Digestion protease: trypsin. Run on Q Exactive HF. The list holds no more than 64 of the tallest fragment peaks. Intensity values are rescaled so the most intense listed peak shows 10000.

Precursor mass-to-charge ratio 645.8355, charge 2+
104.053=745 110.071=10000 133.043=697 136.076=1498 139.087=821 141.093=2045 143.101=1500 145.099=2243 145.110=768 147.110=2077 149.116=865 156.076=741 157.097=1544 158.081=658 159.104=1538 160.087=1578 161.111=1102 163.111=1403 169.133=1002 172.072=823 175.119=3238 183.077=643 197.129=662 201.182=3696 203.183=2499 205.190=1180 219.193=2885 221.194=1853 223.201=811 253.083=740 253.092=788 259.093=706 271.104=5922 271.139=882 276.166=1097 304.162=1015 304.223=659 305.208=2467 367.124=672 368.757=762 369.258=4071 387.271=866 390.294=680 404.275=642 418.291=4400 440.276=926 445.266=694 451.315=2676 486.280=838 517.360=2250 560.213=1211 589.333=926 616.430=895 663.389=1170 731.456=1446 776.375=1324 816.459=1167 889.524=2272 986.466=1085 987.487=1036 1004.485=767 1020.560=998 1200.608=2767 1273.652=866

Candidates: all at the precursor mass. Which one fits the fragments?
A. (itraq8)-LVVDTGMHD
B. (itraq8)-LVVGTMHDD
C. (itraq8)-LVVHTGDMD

The answer is A. b and y ions matched to peaks: 8 for A, 4 for B and 3 for C.

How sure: confident, 99%
Peak labels:
271.104 → y2
560.213 → y5
418.291 → b1
517.360 → b2
616.430 → b3
731.456 → b4
889.524 → b6
1020.560 → b7
253.092 → y2-18
390.294 → a1
104.053 → M immonium
110.071 → H immonium